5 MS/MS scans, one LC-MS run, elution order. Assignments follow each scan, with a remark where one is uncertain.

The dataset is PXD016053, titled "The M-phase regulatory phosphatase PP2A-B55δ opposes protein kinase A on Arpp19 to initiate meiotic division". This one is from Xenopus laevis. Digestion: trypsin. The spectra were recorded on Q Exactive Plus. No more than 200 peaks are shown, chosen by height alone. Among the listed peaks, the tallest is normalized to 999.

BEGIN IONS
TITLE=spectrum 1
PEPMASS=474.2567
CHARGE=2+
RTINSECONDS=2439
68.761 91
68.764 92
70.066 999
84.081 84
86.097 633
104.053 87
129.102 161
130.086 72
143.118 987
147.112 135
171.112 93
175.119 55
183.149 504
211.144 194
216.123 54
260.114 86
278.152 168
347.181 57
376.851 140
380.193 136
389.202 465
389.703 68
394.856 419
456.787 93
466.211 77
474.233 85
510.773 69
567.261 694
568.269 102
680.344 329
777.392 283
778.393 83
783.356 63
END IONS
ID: GIPLTGMMK (0.99)
Monoisotopic mass: 946.4980 Da | Share of listed intensity explained: 83% | Taxon: Xenopus laevis | Residues whose order the peaks leave open: G1-I2, G6-M7
Ions assigned: imm(P) at 70.066, imm(K-NH3) at 84.081, imm(L/I) at 86.097, imm(M) at 104.053, y(1)-H2O at 129.102, y(1)-NH3 at 130.086, a(2) at 143.118, y(1) at 147.112, b(2) at 171.112, internal-IP-CO at 183.149, internal-IP at 211.144, y(2) at 278.152, y(7)-H2O++ at 380.193, y(7)++ at 389.202, y(7)++ M+1 at 389.703, y(4) at 466.211, y(5) at 567.261, y(5) M+1 at 568.269, y(6) at 680.344, y(7) at 777.392, y(7) M+1 at 778.393

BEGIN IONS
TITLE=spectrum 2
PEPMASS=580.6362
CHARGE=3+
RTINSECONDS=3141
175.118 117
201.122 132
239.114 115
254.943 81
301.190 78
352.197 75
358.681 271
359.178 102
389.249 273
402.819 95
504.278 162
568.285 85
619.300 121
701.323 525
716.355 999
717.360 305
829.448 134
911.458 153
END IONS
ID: THLSFDPILPDDITR (0.99)
Monoisotopic mass: 1738.8890 Da | Share of listed intensity explained: 91% | Taxon: Xenopus laevis | Residues whose order the peaks leave open: T1-H2, S4-D6, P7-I8, I13-T14
Ions assigned: y(1) at 175.118, internal-LS at 201.122, b(2) at 239.114, b(3) at 352.197, y(6)++ at 358.681, y(3) at 389.249, y(4) at 504.278, b(5)-H2O at 568.285, y(5) at 619.300, b(6) at 701.323, y(6) at 716.355, y(6) M+1 at 717.360, y(7) at 829.448, b(8) at 911.458

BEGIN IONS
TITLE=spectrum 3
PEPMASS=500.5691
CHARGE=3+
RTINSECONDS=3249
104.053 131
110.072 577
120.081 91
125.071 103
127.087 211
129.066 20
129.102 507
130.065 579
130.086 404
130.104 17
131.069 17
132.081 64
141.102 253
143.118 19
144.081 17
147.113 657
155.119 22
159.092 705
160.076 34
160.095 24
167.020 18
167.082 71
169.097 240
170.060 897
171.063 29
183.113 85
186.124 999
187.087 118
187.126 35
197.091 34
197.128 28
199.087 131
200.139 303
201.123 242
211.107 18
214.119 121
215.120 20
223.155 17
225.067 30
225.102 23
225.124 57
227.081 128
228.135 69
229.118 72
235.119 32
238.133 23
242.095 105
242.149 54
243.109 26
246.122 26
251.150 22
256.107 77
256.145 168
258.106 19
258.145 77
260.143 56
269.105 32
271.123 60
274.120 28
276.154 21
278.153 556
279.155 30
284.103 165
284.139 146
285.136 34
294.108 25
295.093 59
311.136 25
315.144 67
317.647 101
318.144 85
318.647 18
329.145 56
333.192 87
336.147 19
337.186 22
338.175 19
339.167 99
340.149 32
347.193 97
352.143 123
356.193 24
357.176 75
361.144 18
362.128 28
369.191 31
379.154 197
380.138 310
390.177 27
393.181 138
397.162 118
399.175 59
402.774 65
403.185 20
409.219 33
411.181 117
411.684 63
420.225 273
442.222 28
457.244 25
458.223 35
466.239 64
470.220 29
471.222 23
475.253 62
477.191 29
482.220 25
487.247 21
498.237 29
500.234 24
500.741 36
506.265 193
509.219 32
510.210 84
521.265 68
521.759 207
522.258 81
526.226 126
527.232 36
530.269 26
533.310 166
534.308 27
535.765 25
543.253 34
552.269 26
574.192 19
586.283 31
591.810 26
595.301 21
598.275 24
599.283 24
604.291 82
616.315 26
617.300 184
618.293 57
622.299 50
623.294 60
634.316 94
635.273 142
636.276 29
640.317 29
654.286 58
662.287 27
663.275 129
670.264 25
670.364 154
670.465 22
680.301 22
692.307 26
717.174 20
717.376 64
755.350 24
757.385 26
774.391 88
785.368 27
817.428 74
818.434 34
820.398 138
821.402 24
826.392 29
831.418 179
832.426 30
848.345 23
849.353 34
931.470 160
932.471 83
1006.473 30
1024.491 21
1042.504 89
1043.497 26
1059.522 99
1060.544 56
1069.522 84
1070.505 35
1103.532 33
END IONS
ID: QMHPWWQLDMK (0.99)
Monoisotopic mass: 1498.6850 Da | Share of listed intensity explained: 35% | Residues whose order the peaks leave open: Q1-H3
Ions assigned: imm(M) at 104.053, imm(H) at 110.072, y(1)-H2O at 129.102, y(1)-NH3 at 130.086, y(1)-H2O M+1 at 130.104, y(1) at 147.113, imm(W) at 159.092, imm(W) M+1 at 160.095, y(3)++ at 197.091, b(3)++ at 199.087, b(2)-H2O at 242.095, y(2)-H2O at 260.143, y(2) at 278.153, y(2) M+1 at 279.155, internal-QLD at 357.176, b(3)-H2O at 379.154, b(3)-NH3 at 380.138, y(3) at 393.181, b(3) at 397.162, internal-PWW at 470.220, b(4)-NH3 at 477.191, y(4) at 506.265, internal-WQLD at 543.253, y(8)++ at 552.269, internal-PWWQ at 598.275, y(5)-H2O at 616.315, y(5)-NH3 at 617.300, y(5) at 634.316, b(5)-H2O at 662.287, b(5)-NH3 at 663.275, b(5) at 680.301, y(6) at 820.398, y(6) M+1 at 821.402, internal-PWWQLD at 826.392, b(6)-NH3 at 849.353, y(7) at 1006.473, y(8) at 1103.532
Probably mixed in: NVNIQNFHISWK (3+, m/z 500.60): b(2) at 214.119, y(2) at 333.192, y(3) at 420.225, y(4) at 533.310, y(5) at 670.364, y(6) at 817.428, y(7) at 931.470

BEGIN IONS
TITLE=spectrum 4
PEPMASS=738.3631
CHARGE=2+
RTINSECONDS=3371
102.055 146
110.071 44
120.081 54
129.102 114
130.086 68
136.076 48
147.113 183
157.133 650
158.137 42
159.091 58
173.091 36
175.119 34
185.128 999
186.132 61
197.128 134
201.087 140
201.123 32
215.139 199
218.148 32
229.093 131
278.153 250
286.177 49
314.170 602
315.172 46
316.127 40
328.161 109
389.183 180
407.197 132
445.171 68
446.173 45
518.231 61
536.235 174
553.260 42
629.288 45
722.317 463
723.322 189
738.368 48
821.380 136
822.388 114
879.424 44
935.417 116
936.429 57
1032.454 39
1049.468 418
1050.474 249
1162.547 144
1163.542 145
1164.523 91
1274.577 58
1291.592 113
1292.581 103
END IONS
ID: LAEINNVWEEMK (0.99)
Monoisotopic mass: 1474.7126 Da | Share of listed intensity explained: 87% | Residues whose order the peaks leave open: L1-A2
Ions assigned: imm(E) at 102.055, y(1)-H2O at 129.102, y(1)-NH3 at 130.086, y(1) at 147.113, a(2) at 157.133, a(2) M+1 at 158.137, imm(W) at 159.091, internal-AE-CO at 173.091, b(2) at 185.128, b(2) M+1 at 186.132, internal-AE at 201.087, internal-NN at 229.093, y(2) at 278.153, a(3) at 286.177, b(3) at 314.170, b(3) M+1 at 315.172, internal-WE at 316.127, internal-NNV at 328.161, y(3)-H2O at 389.183, y(3) at 407.197, internal-WEE at 445.171, y(4)-H2O at 518.231, y(4) at 536.235, y(5) at 722.317, y(5) M+1 at 723.322, y(6) at 821.380, y(6) M+1 at 822.388, y(7) at 935.417, y(7) M+1 at 936.429, y(8)-NH3 at 1032.454, y(8) at 1049.468, y(8) M+1 at 1050.474, y(9) at 1162.547, y(9) M+1 at 1163.542, y(10)-NH3 at 1274.577, y(10) at 1291.592

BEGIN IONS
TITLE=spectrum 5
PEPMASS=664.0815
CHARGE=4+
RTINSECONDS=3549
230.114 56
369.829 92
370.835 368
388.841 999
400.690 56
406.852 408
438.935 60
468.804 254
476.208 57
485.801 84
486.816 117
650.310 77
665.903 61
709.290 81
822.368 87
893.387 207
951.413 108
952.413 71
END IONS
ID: AHNEADALEVLALTQAINENASGSSK (0.60); alternatively something else (0.40)
Ions assigned: b(9)++ at 476.208, y(7) at 650.310, b(7) at 709.290, b(8) at 822.368, y(9) at 893.387, b(9) at 951.413, b(9) M+1 at 952.413